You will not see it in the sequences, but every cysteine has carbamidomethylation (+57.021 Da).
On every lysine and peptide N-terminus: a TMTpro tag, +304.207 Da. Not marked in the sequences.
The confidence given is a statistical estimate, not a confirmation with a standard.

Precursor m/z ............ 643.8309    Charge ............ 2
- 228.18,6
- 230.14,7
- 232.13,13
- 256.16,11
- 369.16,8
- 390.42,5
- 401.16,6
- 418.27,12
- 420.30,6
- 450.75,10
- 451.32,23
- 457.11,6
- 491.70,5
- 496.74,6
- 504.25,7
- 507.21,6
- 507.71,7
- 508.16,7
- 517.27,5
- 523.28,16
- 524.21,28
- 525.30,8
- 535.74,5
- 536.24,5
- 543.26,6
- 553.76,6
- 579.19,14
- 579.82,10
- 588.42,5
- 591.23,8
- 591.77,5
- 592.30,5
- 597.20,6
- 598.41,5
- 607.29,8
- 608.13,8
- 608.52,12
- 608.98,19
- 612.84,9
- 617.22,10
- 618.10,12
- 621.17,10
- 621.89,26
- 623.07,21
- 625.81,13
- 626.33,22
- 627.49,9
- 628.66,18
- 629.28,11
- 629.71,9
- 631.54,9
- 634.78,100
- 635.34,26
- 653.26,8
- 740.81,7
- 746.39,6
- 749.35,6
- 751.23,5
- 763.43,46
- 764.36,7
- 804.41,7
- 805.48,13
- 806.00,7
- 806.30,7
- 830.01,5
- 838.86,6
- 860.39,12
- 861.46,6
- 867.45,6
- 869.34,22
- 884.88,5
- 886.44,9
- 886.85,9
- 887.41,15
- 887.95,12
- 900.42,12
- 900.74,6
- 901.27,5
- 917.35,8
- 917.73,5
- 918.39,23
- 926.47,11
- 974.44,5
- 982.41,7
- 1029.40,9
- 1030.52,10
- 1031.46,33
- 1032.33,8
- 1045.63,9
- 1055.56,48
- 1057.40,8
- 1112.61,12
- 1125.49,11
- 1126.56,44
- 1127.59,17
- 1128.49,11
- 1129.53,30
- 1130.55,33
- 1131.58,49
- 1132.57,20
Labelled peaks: 232.13 y2; 390.42 a1; 418.27 b1; 507.21 y4-NH3; 524.21 y4; 525.30 y4 13C; 634.78 prec-H2O^2; 653.26 y5; 763.43 b4; 869.34 y7; 926.47 b5; 1055.56 b6; 1112.61 b7
Assignment: ISEEYEGR
Confidence: confident
PTMs: only the fixed ones
Formula: C49[13C]7H88N12[15N]2O20
Precursor mass error: -0.2 ppm
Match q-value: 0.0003
Protein: Various polyols ABC transporter, periplasmic substrate-binding protein (KY5_1809, A0A291Q5R0)
Protein's organism: Streptomyces formicae
Precursor neutral mass: 1285.647 Da

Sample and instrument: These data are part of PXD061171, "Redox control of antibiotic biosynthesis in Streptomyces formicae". Species: Streptomyces formicae. Conditions of this sample: material: whole-cell biomass; medium: SFM agar; time: 5 days growth. The enzyme used for digestion was trypsin. Instrument: Orbitrap Eclipse (fragmentation by CID). Fragment masses are of low resolution, good to about 0.5 m/z.